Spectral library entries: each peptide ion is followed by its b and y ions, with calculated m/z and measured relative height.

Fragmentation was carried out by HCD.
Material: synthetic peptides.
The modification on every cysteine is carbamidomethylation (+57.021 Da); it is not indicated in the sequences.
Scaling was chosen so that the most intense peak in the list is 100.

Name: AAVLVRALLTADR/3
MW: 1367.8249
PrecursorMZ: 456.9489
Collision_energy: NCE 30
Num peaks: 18
143.081 16 b2
175.119 15 y1
231.619 1 y4++
242.150 8 b3
290.146 2 y2
361.183 6 y3
458.272 5 y8++
462.231 18 y4
507.806 40 y9++
564.348 100 y10++
575.315 10 y5
610.404 2 b6
613.883 99 y11++
649.401 21 y12++
681.441 4 b7
688.399 2 y6
759.436 4 y7
794.525 3 b8

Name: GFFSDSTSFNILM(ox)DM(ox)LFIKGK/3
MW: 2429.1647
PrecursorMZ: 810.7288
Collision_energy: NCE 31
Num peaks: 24
147.113 16 y1
204.134 78 y2
205.097 100 b2
332.229 93 y3
352.166 42 b3
439.198 11 b4
445.313 46 y4
592.382 32 y5
614.327 13 y10++
670.869 8 y11++
705.466 12 y6
727.891 17 y12++
801.425 21 y13++
844.941 28 y14++
895.465 27 y15++
938.981 33 y16++
967.528 26 y8
996.494 44 y17++
1040.010 69 y18++
1113.545 30 y19++
1114.563 52 y9
1227.648 49 y10
1340.732 12 y11
1454.775 11 y12

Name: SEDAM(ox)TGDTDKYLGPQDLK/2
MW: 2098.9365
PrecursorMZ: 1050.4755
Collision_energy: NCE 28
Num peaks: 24
147.113 9 y1
260.197 100 y2
332.109 8 b3
375.224 9 y3
403.146 10 b4
550.181 19 b5
600.335 31 y5
657.357 80 y6
770.441 36 y7
775.888 6 y14++
823.277 10 b8
849.406 25 y15++
884.925 72 y16++
920.881 35 b17++
933.504 32 y8
942.438 52 y17++
977.423 9 b18++
1039.352 8 b10
1061.599 33 y9
1277.674 26 y11
1330.510 9 b12
1443.594 29 b13
1449.722 10 y13
1550.770 8 y14

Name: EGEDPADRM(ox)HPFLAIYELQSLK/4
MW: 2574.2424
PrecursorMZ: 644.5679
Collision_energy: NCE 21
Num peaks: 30
147.113 11 y1
238.147 2 y4++
260.197 4 y2
294.689 14 y5++
347.229 23 y3
359.211 5 y6++
431.141 4 b4
440.742 82 y7++
475.287 44 y4
497.284 12 y8++
528.237 5 b14+++
565.931 2 b15+++
577.730 5 b10++
588.372 81 y5
620.286 4 b16+++
663.300 5 b17+++
711.406 5 y12++
715.710 14 y18+++
717.414 100 y6
754.053 4 y19+++
756.333 7 b13++
791.851 68 b14++
816.074 5 y21+++
848.393 77 b15++
880.477 82 y7
929.925 18 b16++
993.562 5 y8
994.446 16 b17++
1050.988 4 b18++
1064.599 4 y9

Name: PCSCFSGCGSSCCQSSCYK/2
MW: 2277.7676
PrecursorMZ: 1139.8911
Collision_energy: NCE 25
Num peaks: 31
147.113 15 y1
258.091 55 b2
310.176 27 y2
345.123 37 b3
470.207 40 y3
505.153 38 b4
557.239 49 y4
644.271 69 y5
652.222 43 b5
739.254 36 b6
772.329 17 y6
932.360 36 y7
956.306 25 b8
967.833 9 y16++
1011.349 41 y17++
1013.327 10 b9
1091.365 37 y18++
1092.391 38 y8
1100.359 17 b10
1179.423 59 y9
1187.391 13 b11
1266.455 33 y10
1323.476 98 y11
1347.422 14 b12
1483.507 35 y12
1540.528 100 y13
1627.560 88 y14
1635.511 38 b14
1722.543 19 b15
1774.629 44 y15
1934.659 22 y16

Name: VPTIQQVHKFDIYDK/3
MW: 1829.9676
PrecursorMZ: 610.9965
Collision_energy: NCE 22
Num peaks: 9
147.113 6 y1
197.128 18 b2
516.303 6 b9++
538.287 6 y4
710.865 12 y11++
767.407 24 y12++
817.930 100 y13++
842.938 18 b14++
866.457 59 y14++

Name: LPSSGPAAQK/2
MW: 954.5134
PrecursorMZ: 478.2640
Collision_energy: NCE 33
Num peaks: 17
147.113 19 y1
211.144 12 b2
257.653 3 y5++
275.171 11 y2
286.164 1 y6++
298.176 3 b3
346.208 11 y3
417.246 3 y4
421.722 87 y9++
514.298 17 y5
571.320 26 y6
610.320 3 b7
658.352 51 y7
681.357 3 b8
745.384 100 y8
809.415 2 b9
842.437 29 y9

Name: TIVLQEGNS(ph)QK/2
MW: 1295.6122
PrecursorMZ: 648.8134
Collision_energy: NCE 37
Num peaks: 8
147.113 8 y1
215.139 100 b2
275.171 6 y2
314.207 30 b3
613.234 11 y5
742.277 5 y6
983.419 8 y8
1082.488 5 y9

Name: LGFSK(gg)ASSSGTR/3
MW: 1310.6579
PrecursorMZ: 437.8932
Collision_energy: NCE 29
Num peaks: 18
171.113 21 b2
175.119 13 y1
210.614 3 y4++
276.167 4 y2
318.181 5 b3
333.188 36 y3
405.213 3 b4
420.220 67 y4
454.233 20 y8++
497.749 26 y9++
507.252 82 y5
571.283 11 y10++
594.284 98 y6
599.794 11 y11++
665.321 100 y7
718.388 7 b6
907.459 8 y8
994.491 11 y9

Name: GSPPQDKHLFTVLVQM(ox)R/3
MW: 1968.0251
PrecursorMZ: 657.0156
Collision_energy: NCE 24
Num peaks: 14
450.213 33 y3
480.749 83 b9++
549.281 83 y4
554.283 67 b10++
604.807 33 b11++
654.341 67 b12++
662.365 100 y5
694.398 33 y11++
710.883 50 b13++
761.434 33 y6
862.482 67 y7
864.467 100 y14++
912.993 50 y15++
1009.550 50 y8

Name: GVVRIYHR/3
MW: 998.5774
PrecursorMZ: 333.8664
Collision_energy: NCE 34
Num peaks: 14
156.593 2 y2++
157.097 6 b2
175.119 61 y1
206.637 1 b4++
294.666 2 y4++
312.178 18 y2
372.717 15 y5++
412.267 12 b4
422.251 100 y6++
471.785 5 y7++
475.241 24 y3
525.351 2 b5
588.325 33 y4
688.414 2 b6

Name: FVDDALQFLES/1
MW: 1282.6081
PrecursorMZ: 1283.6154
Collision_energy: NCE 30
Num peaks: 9
247.144 28 b2
362.171 30 b3
477.198 52 b4
495.245 10 y4
548.235 100 b5
661.319 71 b6
789.378 72 b7
936.446 50 b8
1049.530 11 b9